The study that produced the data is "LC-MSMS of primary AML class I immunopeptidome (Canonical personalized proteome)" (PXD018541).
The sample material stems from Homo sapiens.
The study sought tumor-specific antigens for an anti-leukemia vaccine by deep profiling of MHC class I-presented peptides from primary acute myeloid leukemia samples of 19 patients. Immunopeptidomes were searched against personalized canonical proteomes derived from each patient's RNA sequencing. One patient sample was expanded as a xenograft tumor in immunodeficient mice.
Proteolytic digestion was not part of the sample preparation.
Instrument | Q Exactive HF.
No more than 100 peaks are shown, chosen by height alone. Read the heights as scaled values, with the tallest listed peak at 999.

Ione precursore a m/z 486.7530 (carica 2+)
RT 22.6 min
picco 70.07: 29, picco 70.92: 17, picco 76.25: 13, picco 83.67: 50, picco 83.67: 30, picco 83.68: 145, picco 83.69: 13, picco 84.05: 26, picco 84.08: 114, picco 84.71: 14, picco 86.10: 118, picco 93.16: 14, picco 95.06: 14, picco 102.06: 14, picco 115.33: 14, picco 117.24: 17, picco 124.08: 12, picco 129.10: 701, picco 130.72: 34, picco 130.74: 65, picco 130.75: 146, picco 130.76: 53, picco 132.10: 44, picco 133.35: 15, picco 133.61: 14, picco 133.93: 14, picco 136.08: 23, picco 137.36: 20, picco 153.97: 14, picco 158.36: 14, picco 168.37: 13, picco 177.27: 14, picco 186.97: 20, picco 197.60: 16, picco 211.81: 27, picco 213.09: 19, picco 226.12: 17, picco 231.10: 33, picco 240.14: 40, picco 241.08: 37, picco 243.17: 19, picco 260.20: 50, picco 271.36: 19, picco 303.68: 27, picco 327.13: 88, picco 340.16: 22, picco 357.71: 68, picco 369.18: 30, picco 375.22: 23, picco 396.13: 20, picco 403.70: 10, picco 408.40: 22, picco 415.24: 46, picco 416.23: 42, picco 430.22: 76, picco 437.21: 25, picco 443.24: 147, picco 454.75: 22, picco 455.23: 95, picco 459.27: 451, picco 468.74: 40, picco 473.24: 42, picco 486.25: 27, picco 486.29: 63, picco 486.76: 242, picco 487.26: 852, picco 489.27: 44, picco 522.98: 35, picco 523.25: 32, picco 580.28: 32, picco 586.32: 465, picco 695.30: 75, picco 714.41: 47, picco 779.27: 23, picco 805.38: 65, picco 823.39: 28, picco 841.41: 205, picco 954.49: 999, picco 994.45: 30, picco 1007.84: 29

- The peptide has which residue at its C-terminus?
  L/I (leucine or isoleucine).

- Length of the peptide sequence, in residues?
  Peptide length = 9 residues.

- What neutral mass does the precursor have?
  The expression (m/z − 1.00728) × 2 evaluates to 971.491 Da.

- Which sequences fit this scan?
  EEKPGGDKL
Estimated confidence: high, 99%

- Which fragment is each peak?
    132.10 y1+
  260.20 y2+
  375.22 y3+
  489.27 y5+
  586.32 y6+
  714.41 y7+
  357.71 y7++
  841.41 b8+
  243.17 y2-NH3+
  241.08 b2-H2O+
  369.18 b3-H2O+
  523.25 b5-H2O+
  580.28 b6-H2O+
  695.30 b7-H2O+
  823.39 b8-H2O+
  102.06 a1+
  231.10 a2+
  327.13 internal PGGD
  455.23 internal PGGDK
  70.07 Imm-P
  84.05 Imm-E-H2O
  84.08 Imm-K-NH3
  86.10 Imm-L/I

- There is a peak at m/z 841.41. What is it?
  The peak at m/z 841.41 comes from b8+, that is, the first 8 residues (EEKPGGDK), charge 1+.

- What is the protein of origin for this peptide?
  Denticleless protein homolog (DTL, Q9NZJ0), residues 395 to 403.

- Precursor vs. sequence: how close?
  Against the calculated m/z of 486.7535, the error is -1.0 ppm.

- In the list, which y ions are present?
  y1, y2, y3, y5, y6 and y7.